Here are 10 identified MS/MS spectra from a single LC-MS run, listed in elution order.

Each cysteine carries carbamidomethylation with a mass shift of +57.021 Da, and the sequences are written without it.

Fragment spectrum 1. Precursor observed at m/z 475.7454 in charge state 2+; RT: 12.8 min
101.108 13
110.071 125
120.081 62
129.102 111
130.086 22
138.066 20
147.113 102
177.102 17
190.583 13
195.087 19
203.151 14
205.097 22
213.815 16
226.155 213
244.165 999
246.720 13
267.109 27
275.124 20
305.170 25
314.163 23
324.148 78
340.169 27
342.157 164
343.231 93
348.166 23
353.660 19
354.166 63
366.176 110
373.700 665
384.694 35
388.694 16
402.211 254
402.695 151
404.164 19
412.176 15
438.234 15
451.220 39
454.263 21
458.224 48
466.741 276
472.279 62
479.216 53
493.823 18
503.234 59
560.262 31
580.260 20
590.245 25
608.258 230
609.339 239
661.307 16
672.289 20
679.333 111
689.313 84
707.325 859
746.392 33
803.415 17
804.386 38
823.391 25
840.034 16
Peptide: FGHHEVPK (99%)
PTMs: none
Monoisotopic mass: 949.4770 Da
Peak labels: 244.165 is y2; 707.325 is b6; 373.700 is y6^2; 466.741 is p-18^2; 402.211 is y7^2; 609.339 is y5; 608.258 is b5; 226.155 is y2-18; 342.157 is b3; 402.695 is b7^2; 110.071 is immonium H; 679.333 is a6; 129.102 is y1-18; 366.176 is HEV internal; 147.113 is y1; 343.231 is y3; 689.313 is b6-18; 324.148 is b3-18; 354.166 is b6^2; 120.081 is immonium F; 472.279 is y4; 503.234 is HHEV internal; 479.216 is b4; 451.220 is a4; 804.386 is b7; 746.392 is y6; 267.109 is HE internal; 590.245 is b5-18; 305.170 is y5^2; 348.166 is HEV-18 internal; 314.163 is a3; 130.086 is y1-17; 205.097 is b2; 454.263 is y4-18; 275.124 is HH internal; 580.260 is a5; 195.087 is GH internal; 404.164 is HHE internal; 803.415 is y7; 177.102 is a2; 101.108 is immonium K

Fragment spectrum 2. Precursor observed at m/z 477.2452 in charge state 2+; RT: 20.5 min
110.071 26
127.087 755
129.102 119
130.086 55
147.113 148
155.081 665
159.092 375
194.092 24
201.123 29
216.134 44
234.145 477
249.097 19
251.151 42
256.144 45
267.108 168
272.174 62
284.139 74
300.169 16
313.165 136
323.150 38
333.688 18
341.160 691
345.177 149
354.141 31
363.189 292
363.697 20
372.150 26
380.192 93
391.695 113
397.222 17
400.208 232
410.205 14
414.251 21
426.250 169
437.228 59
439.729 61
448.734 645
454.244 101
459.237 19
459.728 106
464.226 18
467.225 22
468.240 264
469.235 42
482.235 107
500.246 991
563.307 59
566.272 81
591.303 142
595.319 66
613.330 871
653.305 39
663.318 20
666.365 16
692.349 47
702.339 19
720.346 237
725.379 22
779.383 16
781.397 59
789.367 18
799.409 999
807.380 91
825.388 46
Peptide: GPWIHESK (99%)
PTMs: none
Monoisotopic mass: 952.4767 Da
Peak labels: 799.409 is y6; 500.246 is y4; 613.330 is y5; 127.087 is a2; 341.160 is b3; 155.081 is b2; 448.734 is y7^2; 234.145 is y2; 159.092 is immonium W; 363.189 is y3; 468.240 is p-18^2; 720.346 is b6; 400.208 is y6^2; 426.250 is a4; 267.108 is HE internal; 345.177 is y3-18; 147.113 is y1; 591.303 is b5; 313.165 is a3; 129.102 is y1-18; 391.695 is y6-17^2; 482.235 is y4-18; 454.244 is b4; 380.192 is IHE internal; 807.380 is b7; 566.272 is WIHE internal; 284.139 is PW internal; 595.319 is y5-18; 272.174 is WI-28 internal; 439.729 is y7-18^2; 781.397 is y6-18; 563.307 is a5; 437.228 is WIH internal; 130.086 is y1-17; 692.349 is a6; 256.144 is PW-28 internal; 216.134 is y2-18; 251.151 is IH internal; 323.150 is b3-18; 354.141 is HES internal; 110.071 is immonium H; 467.225 is IHES internal; 702.339 is b6-18; 249.097 is HE-18 internal; 789.367 is b7-18; 397.222 is PWI internal; 300.169 is WI internal; 779.383 is a7

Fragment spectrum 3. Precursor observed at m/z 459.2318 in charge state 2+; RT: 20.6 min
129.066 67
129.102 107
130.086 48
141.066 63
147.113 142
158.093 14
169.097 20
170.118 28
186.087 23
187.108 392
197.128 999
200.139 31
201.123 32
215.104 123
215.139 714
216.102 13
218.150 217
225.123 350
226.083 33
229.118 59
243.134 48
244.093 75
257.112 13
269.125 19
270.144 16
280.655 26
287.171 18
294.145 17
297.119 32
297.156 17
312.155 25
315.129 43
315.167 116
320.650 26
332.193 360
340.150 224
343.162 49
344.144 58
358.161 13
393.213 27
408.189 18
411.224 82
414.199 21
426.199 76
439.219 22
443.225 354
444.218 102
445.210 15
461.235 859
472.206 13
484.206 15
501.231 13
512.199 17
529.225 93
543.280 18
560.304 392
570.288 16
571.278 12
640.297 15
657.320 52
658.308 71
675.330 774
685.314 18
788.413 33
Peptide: ELDVENAK (99%)
PTMs: none
Monoisotopic mass: 916.4502 Da
Peak labels: 461.235 is y4; 675.330 is y6; 215.139 is a2; 187.108 is DV-28 internal; 560.304 is y5; 332.193 is y3; 443.225 is y4-18; 225.123 is b2-18; 340.150 is b3-18; 218.150 is y2; 147.113 is y1; 215.104 is DV internal; 315.167 is y3-17; 129.102 is y1-18; 244.093 is EN internal; 658.308 is y6-17; 229.118 is LD internal; 344.144 is DVE internal; 657.320 is y6-18; 343.162 is VEN internal; 243.134 is b2; 130.086 is y1-17; 315.129 is ENA internal; 226.083 is EN-18 internal; 788.413 is y7; 201.123 is y2-17; 297.119 is ENA-18 internal; 200.139 is y2-18; 280.655 is y5^2; 186.087 is NA internal; 439.219 is b4-18; 414.199 is VENA internal; 543.280 is y5-17; 158.093 is NA-28 internal; 358.161 is b3

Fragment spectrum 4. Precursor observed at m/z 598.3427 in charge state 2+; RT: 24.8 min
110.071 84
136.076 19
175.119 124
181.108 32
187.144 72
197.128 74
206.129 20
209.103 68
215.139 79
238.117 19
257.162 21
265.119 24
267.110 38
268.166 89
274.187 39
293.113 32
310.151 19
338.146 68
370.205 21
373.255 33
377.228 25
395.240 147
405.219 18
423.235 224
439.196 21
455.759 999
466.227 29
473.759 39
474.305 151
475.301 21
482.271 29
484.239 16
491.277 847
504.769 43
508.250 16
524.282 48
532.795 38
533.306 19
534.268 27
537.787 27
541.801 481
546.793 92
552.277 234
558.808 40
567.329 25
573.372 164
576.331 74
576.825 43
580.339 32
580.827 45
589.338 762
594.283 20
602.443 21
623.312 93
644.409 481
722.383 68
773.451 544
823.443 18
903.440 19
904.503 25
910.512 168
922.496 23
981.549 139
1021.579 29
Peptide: LTAHEAVTVVR (99%)
PTMs: none
Monoisotopic mass: 1194.6721 Da
Peak labels: 455.759 is y8^2; 491.277 is y9^2; 589.338 is p-18^2; 773.451 is y7; 541.801 is y10^2; 644.409 is y6; 552.277 is b5; 423.235 is b4; 910.512 is y8; 573.372 is y5; 474.305 is y4; 395.240 is a4; 981.549 is y9; 175.119 is y1; 623.312 is b6; 268.166 is b3-18; 110.071 is immonium H; 215.139 is b2; 197.128 is b2-18; 187.144 is a2; 338.146 is AHE internal; 722.383 is b7; 209.103 is AH internal; 524.282 is a5; 274.187 is y2; 267.110 is HE internal; 532.795 is y10-18^2; 373.255 is y3; 181.108 is AH-28 internal; 482.271 is y9-18^2; 534.268 is b5-18; 922.496 is b9; 257.162 is y2-17; 439.196 is TAHE internal; 310.151 is TAH internal

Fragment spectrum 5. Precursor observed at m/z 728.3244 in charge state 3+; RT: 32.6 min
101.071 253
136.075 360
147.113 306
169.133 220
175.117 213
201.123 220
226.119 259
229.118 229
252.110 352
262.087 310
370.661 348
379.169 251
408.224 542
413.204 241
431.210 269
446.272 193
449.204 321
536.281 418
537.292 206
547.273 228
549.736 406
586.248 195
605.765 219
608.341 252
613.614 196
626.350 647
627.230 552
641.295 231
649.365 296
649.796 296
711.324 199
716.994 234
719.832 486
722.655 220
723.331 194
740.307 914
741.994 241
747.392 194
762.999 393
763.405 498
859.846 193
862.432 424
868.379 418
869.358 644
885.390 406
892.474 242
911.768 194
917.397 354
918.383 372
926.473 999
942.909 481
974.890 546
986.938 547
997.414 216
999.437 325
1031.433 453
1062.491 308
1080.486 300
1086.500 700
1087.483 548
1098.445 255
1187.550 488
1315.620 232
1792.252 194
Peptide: NHTCNLQQTCYNLQGGFK (90%)
PTMs: only the fixed ones
Monoisotopic mass: 2181.9684 Da
Peak labels: 926.473 is y8; 740.307 is b6; 1086.500 is y9; 627.230 is b5; 408.224 is y4; 763.405 is y7; 1187.550 is y10; 536.281 is y5; 868.379 is b7; 136.075 is immonium Y; 252.110 is b2; 370.661 is b6^2; 147.113 is y1; 649.796 is y11-17^2; 649.365 is y6; 101.071 is immonium Q; 1315.620 is y11; 722.655 is p-17^3

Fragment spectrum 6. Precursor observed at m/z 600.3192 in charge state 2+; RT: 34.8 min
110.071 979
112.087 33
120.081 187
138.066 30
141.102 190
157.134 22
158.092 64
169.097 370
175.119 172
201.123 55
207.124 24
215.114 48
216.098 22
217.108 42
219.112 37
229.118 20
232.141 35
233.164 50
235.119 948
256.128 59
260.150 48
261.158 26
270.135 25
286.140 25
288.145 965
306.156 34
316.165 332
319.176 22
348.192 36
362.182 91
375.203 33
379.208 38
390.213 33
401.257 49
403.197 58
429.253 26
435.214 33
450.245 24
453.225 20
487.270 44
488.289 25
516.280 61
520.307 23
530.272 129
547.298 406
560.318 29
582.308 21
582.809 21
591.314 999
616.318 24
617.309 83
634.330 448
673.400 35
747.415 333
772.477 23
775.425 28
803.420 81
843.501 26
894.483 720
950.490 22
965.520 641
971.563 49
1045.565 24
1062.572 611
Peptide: HPAFISPAFGR (99%)
PTMs: none
Monoisotopic mass: 1198.6247 Da
Peak labels: 591.314 is p-18^2; 110.071 is immonium H; 288.145 is b3-18; 235.119 is b2; 894.483 is y8; 965.520 is y9; 1062.572 is y10; 634.330 is y6; 547.298 is y5; 169.097 is PA internal; 747.415 is y7; 316.165 is PAF internal; 141.102 is PA-28 internal; 120.081 is immonium F; 175.119 is y1; 530.272 is y5-17; 362.182 is y3-17; 617.309 is y6-17; 803.420 is b8-18; 158.092 is y1-17; 516.280 is PAFIS internal; 256.128 is SPA internal; 403.197 is SPAF internal; 201.123 is IS internal; 233.164 is FI-28 internal; 215.114 is y2-17; 217.108 is b2-18; 379.208 is y3; 219.112 is AF internal; 348.192 is FIS internal; 232.141 is y2; 306.156 is b3; 112.087 is immonium R-17; 435.214 is b4-18; 261.158 is FI internal; 429.253 is PAFI internal; 450.245 is y4; 207.124 is a2; 616.318 is y6-18; 950.490 is b9-18; 453.225 is b4

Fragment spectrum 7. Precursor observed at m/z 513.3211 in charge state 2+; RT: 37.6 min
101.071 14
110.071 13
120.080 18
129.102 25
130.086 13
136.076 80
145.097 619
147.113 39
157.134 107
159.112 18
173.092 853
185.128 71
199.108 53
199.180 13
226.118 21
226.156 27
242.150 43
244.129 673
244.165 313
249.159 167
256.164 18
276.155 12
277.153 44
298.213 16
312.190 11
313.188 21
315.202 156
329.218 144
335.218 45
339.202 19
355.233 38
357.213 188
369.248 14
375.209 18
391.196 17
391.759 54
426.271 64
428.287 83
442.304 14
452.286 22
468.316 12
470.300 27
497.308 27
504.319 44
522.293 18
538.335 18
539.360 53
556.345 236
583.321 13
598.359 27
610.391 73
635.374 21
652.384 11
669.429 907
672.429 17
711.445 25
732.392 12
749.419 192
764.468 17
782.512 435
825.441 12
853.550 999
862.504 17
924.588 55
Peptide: TAAIIQLAPK (99%)
PTMs: none
Monoisotopic mass: 1024.6281 Da
Peak labels: 853.550 is y8; 669.429 is y6; 173.092 is b2; 244.129 is b3; 145.097 is a2; 782.512 is y7; 244.165 is y2; 556.345 is y5; 357.213 is b4; 315.202 is y3; 329.218 is a4; 157.134 is AI-28 internal; 428.287 is y4; 185.128 is AI internal; 426.271 is AIIQ internal; 924.588 is y9; 391.759 is y7^2; 335.218 is y6^2; 504.319 is p-18^2; 242.150 is IQ internal; 147.113 is y1; 355.233 is IIQ internal; 598.359 is b6; 226.156 is y2-18; 470.300 is b5; 711.445 is b7; 129.102 is y1-18; 452.286 is b5-18; 226.118 is b3-18; 313.188 is QLA internal; 339.202 is b4-18; 256.164 is AAI internal; 764.468 is b8-18; 862.504 is b9-17; 298.213 is AII internal; 442.304 is a5; 369.248 is AAII internal; 101.071 is immonium Q; 130.086 is y1-17; 468.316 is IIQL internal

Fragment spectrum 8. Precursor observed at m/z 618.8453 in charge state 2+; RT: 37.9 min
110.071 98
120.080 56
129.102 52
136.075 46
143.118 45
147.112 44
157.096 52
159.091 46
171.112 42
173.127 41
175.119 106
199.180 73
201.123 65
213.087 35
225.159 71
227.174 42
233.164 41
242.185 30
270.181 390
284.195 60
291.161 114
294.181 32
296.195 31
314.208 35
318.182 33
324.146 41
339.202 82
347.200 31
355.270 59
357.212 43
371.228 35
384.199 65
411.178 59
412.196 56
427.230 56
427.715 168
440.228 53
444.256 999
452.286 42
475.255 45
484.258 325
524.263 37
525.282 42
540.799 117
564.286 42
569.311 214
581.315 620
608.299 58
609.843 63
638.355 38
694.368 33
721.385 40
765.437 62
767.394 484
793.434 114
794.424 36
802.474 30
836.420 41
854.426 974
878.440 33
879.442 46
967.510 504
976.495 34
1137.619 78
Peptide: VGILSWHPTAR (99%)
PTMs: none
Monoisotopic mass: 1235.6775 Da
Peak labels: 444.256 is y4; 854.426 is y7; 581.315 is y5; 967.510 is y8; 767.394 is y6; 270.181 is b3; 484.258 is y8^2; 569.311 is y10^2; 427.715 is y7^2; 540.799 is y9^2; 793.434 is b7; 291.161 is y5^2; 175.119 is y1; 110.071 is immonium H; 1137.619 is y10; 199.180 is IL-28 internal; 384.199 is y6^2; 201.123 is LS internal; 609.843 is p-18^2; 765.437 is a7; 284.195 is GIL internal; 411.178 is SWH internal; 427.230 is y4-17; 157.096 is b2; 129.102 is a2; 159.091 is immonium W; 143.118 is GI-28 internal; 475.255 is y8-18^2; 227.174 is IL internal; 564.286 is y5-17; 171.112 is GI internal; 452.286 is b5-18; 836.420 is y7-18; 324.146 is WH internal; 173.127 is LS-28 internal; 524.263 is LSWH internal; 314.208 is ILS internal; 371.228 is GILS internal; 296.195 is ILS-18 internal; 347.200 is y3; 242.185 is a3

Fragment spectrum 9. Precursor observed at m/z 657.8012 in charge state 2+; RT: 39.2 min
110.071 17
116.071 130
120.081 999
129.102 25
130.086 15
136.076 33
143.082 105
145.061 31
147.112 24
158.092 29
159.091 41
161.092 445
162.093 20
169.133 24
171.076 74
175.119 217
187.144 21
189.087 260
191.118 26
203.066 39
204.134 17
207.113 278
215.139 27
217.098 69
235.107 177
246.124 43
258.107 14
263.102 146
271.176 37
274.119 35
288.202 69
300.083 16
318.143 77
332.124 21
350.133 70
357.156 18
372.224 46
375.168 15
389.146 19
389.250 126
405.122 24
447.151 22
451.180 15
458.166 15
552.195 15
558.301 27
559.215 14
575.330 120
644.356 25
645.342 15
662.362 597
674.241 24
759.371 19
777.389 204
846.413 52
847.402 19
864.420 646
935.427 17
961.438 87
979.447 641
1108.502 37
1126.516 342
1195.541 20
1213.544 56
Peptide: TSFDSDSWTLR (99%)
PTMs: none
Monoisotopic mass: 1313.5888 Da
Peak labels: 120.081 is immonium F; 864.420 is y7; 979.447 is y8; 662.362 is y5; 161.092 is a2; 1126.516 is y9; 207.113 is SF-28 internal; 189.087 is b2; 175.119 is y1; 777.389 is y6; 235.107 is SF internal; 263.102 is FD internal; 389.250 is y3; 575.330 is y4; 961.438 is y8-18; 318.143 is b3-18; 171.076 is b2-18; 350.133 is SFD internal; 288.202 is y2; 217.098 is SF-18 internal; 1213.544 is y10; 846.413 is y7-18; 372.224 is y3-17; 246.124 is SW-28 internal; 159.091 is immonium W; 203.066 is DS internal; 271.176 is y2-17; 1108.502 is y9-18; 274.119 is SW internal; 158.092 is y1-17; 558.301 is y4-17; 215.139 is TL internal; 644.356 is y5-18; 405.122 is DSDS internal; 187.144 is TL-28 internal; 332.124 is SFD-18 internal; 1195.541 is y10-18; 759.371 is y6-18; 389.146 is DSW internal; 357.156 is SWT-18 internal; 375.168 is SWT internal; 451.180 is b4

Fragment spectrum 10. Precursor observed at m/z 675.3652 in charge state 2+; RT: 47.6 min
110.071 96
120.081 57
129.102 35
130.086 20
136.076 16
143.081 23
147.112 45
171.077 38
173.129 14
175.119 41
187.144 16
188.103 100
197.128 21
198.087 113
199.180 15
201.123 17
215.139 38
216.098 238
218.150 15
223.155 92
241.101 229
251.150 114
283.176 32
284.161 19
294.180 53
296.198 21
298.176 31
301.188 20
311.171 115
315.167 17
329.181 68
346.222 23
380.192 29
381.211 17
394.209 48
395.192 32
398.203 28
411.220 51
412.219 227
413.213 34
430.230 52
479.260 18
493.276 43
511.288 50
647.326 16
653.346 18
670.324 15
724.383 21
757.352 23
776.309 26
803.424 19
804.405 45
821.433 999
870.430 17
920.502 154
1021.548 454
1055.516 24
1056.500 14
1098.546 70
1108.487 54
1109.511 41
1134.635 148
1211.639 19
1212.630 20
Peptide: NTITVPASFMLR (99%)
PTMs: none
Monoisotopic mass: 1348.7173 Da
Peak labels: 821.433 is y7; 1021.548 is y9; 216.098 is b2; 412.219 is b4-18; 920.502 is y8; 1134.635 is y10; 311.171 is b3-18; 198.087 is b2-18; 188.103 is a2; 329.181 is b3; 120.081 is immonium F; 430.230 is b4; 411.220 is y7^2; 804.405 is y7-17; 175.119 is y1; 215.139 is TI internal; 298.176 is TVP internal; 724.383 is y6; 197.128 is VP internal; 301.188 is a3; 803.424 is y7-18; 653.346 is y5; 201.123 is TV internal; 647.326 is PASFML internal; 187.144 is TI-28 internal; 173.129 is TV-28 internal

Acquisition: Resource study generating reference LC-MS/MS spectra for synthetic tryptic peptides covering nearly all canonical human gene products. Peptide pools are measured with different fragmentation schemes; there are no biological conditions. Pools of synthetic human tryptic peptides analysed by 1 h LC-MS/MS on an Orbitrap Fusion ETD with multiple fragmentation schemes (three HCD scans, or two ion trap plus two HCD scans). Sample details: run type: standard. Fragmented by HCD. The sample consists of synthetic peptides.